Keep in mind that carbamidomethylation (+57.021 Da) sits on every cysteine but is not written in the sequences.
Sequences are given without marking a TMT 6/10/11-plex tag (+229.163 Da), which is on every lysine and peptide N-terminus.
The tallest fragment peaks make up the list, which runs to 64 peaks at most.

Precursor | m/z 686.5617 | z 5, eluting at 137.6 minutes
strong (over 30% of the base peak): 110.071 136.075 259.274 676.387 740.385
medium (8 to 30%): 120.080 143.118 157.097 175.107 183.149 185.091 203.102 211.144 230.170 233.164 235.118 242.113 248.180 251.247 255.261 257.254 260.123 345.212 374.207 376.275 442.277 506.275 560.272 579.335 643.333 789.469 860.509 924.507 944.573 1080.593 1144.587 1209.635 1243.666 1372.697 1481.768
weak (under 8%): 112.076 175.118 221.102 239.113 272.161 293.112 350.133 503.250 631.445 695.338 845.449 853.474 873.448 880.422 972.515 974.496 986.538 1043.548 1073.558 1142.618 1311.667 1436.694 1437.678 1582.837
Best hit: TTGIVLDSGDGVTHTVPIYEGYALPHAIM[Oxidation]R (confidence 0.90)
Modified residues: oxidation on M29
Elemental formula: C150[13C]4H243N38[15N]O47S
Calculated monoisotopic mass: 3427.7649 Da
Share of listed intensity explained: 50%
Bonds covered: 10 of 29
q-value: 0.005
Fragment matches:
  110.071 imm H
  136.075 imm Y
  175.118 y1+
  230.170 cleaved tag
  272.161 int TGI
  350.133 int YEG
  374.207 int PIY
  442.277 y4-CH4SO+
  503.250 int PIYE
  506.275 y4+
  560.272 int PIYEG
  579.335 y5-CH4SO+
  643.333 y5+
  676.387 y6-CH4SO+
  740.385 y6+
  789.469 y7-CH4SO+
  853.474 y7+
  860.509 y8-CH4SO+
  873.448 y15++
  924.507 y8+
  1080.593 y10-CH4SO+
  1144.587 y10+
  1209.635 y11-CH4SO+
  1372.697 y12-CH4SO+
  1436.694 y12+
  1582.837 b14+

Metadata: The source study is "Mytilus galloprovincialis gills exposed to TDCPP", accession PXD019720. The sample comes from Mytilus galloprovincialis. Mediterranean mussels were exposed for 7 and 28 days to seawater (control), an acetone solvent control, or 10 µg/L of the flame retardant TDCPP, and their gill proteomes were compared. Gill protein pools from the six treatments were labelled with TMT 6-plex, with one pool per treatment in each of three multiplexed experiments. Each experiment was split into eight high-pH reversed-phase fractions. Conditions of this sample: run type: fraction series; material: gills; mixed conditions: control, solvent control (acetone) and TDCPP 10 µg/L at 7 and 28 days; extract: high pH reversed-phase peptide fraction; fraction: fraction 6. The sample was digested using trypsin. Acquisition instrument: LTQ Orbitrap Elite.